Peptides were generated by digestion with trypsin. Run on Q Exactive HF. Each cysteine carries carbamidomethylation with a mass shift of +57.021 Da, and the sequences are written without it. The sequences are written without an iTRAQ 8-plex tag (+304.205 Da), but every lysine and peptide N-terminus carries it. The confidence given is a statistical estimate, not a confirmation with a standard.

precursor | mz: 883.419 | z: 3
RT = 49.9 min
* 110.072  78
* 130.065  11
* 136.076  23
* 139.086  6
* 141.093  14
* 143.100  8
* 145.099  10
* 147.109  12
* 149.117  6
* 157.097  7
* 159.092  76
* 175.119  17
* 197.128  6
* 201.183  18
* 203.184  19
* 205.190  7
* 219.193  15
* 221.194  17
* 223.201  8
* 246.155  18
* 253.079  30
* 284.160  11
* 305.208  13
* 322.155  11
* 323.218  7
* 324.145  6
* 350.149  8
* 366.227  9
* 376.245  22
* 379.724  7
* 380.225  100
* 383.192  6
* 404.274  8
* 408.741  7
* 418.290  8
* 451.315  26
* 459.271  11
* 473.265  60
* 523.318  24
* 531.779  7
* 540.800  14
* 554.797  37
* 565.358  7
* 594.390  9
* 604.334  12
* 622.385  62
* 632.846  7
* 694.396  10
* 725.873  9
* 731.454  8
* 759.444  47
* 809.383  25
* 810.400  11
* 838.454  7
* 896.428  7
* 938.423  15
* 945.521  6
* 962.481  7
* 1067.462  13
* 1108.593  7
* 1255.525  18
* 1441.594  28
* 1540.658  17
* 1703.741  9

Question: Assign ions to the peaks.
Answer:
y1 +R: 175.119
y2 +A: 246.155
y7: 809.383
y8 +E: 938.423
y9 +E: 1067.462
y11 +GM: 1255.525
y13 +GE: 1441.594
y14 +V: 1540.658
y15 +Y: 1703.741
b1 +A: 376.245
b2 +F: 523.318
b3 +V: 622.385
b4 +H: 759.444
b4++: 380.225
b5 +W: 945.521
b5++: 473.265
b6 +Y: 1108.593
b6++: 554.797
b7++ +V: 604.334
b8++ +G: 632.846
b10++ +EG: 725.873
a3: 594.390
a4: 731.454
internal-VG: 157.097
internal-WY-CO: 322.155
internal-HW: 324.145
internal-WY: 350.149
imm H: 110.072
imm Y: 136.076
imm W: 159.092

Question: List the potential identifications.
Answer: AFVHWYVGEGMEEGEFTEAR
Confidence in the match: 0.99

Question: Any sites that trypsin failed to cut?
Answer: Missed cleavages: none.

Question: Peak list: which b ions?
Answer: b1, b2, b3, b4, b5, b6, b7, b8 and b10.